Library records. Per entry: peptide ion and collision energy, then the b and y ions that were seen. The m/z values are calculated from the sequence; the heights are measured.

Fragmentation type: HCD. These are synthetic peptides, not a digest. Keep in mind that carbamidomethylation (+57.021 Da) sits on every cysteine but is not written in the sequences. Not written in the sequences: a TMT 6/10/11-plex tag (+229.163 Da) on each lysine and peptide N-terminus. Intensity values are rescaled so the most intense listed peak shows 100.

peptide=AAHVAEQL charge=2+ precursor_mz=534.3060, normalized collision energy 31
808.451 / 31 b6; 679.409 / 31 b5; 608.372 / 34 b4; 559.309 / 2 y5; 509.303 / 41 b3; 468.759 / 100 b7++; 460.240 / 7 y4; 404.729 / 70 b6++;
389.203 / 6 y3; 372.244 / 6 b2; 340.208 / 36 b5++; 304.690 / 26 b4++; 301.207 / 2 b1; 260.160 / 20 y2; 132.102 / 4 y1

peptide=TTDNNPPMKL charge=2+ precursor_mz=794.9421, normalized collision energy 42
1100.524 / 3 b8; 1042.592 / 4 y7; 928.549 / 6 y6; 872.431 / 11 b6; 814.506 / 100 y5; 775.378 / 58 b5; 729.395 / 3 b9++; 717.453 / 50 y4;
661.335 / 42 b4; 620.400 / 11 y3; 547.292 / 81 b3; 489.360 / 29 y2; 432.266 / 11 b2; 407.757 / 4 y5++; 331.218 / 32 b1; 132.102 / 5 y1

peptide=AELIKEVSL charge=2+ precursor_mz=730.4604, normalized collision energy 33
1159.714 / 11 y8; 1142.719 / 3 b6; 1030.671 / 10 y7; 917.587 / 10 y6; 804.503 / 16 y5; 664.913 / 47 b8++; 656.418 / 17 b4; 621.397 / 100 b7++;
571.863 / 78 b6++; 543.334 / 15 b3; 507.342 / 16 b5++; 430.250 / 22 b2; 301.207 / 12 b1; 219.134 / 2 y2; 132.102 / 1 y1

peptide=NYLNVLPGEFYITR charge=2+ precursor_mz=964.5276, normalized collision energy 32
1652.889 / 3 b12; 1584.842 / 20 y13; 1539.804 / 4 b11; 1421.779 / 31 y12; 1376.741 / 5 b10; 1308.695 / 38 y11; 1229.673 / 11 b9; 1194.652 / 21 y10;
1100.630 / 2 b8; 1095.583 / 44 y9; 982.499 / 100 y8; 946.556 / 91 b6; 885.446 / 6 y7; 833.472 / 69 b5; 828.425 / 2 y6; 734.403 / 56 b4;
699.382 / 25 y5; 620.361 / 35 b3; 552.314 / 4 y4; 507.276 / 47 b2; 491.753 / 1 y8++; 389.251 / 4 y3; 344.213 / 41 b1; 276.167 / 6 y2;
175.119 / 20 y1

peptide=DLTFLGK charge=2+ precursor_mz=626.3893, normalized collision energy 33
907.581 / 41 y6; 876.503 / 13 b6; 819.481 / 43 b5; 794.497 / 61 y5; 706.397 / 48 b4; 693.450 / 57 y4; 559.329 / 59 b3; 546.381 / 56 y3;
458.281 / 52 b2; 433.297 / 83 y2; 376.276 / 21 y1; 345.197 / 100 b1

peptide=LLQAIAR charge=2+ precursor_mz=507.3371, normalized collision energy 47
768.518 / 4 b5; 671.420 / 16 y6; 655.434 / 44 b4; 584.397 / 96 b3; 558.336 / 9 y5; 456.338 / 65 b2; 430.277 / 11 y4; 359.240 / 8 y3;
343.254 / 62 b1; 246.156 / 15 y2; 175.119 / 100 y1

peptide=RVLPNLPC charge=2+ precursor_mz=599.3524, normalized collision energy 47
809.519 / 40 b5; 695.477 / 4 b4; 598.424 / 12 b3; 485.340 / 8 b2; 405.263 / 39 b5++; 386.271 / 30 b1; 348.242 / 19 b4++; 276.101 / 100 y2;
179.048 / 82 y1

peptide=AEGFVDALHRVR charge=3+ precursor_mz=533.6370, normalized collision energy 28
848.435 / 29 b6; 712.896 / 10 b11++; 663.362 / 10 b10++; 634.340 / 10 b4; 567.347 / 5 y4; 376.238 / 100 y6++; 284.177 / 5 y4++; 175.119 / 14 y1